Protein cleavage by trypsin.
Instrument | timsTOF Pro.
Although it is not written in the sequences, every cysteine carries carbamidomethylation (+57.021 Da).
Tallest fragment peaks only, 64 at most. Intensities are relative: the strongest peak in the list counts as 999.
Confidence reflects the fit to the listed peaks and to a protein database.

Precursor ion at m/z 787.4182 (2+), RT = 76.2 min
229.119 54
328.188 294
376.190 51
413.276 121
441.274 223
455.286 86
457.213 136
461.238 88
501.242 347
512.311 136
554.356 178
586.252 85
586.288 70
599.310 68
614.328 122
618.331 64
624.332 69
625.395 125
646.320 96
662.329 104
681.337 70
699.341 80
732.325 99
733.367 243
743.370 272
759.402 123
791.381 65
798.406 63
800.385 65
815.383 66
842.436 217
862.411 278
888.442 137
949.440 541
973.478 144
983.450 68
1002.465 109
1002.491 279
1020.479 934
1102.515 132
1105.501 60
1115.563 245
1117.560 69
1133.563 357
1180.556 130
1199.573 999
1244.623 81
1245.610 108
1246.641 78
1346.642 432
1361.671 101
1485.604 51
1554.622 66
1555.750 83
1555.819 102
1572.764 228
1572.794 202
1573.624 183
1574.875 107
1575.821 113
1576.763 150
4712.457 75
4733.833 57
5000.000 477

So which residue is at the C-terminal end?
Arginine, written R.

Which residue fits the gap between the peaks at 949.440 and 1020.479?
The spacing of 71.039 matches alanine (A), whose residue mass is 71.037.

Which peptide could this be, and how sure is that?
LVDLLASEADIVCR, probability 99%

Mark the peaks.
mz,ion
328.188,b3
413.276,a4
441.274,b4
554.356,b5
625.395,b6
662.329,y5
681.337,y12(2+)
733.367,y6
862.411,y7
949.440,y8
1002.465,y9-H2O
1020.479,y9
1115.563,y10-H2O
1133.563,y10
1246.641,y11
1361.671,y12

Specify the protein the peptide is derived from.
Adenylosuccinate synthetase (XAT740_LOCUS10128, A0A814CK25, Adineta ricciae), residues 41 to 54 (other genes whose proteins hold it: 12).

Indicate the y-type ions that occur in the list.
y5, y6, y7, y8, y9, y10, y11 and y12.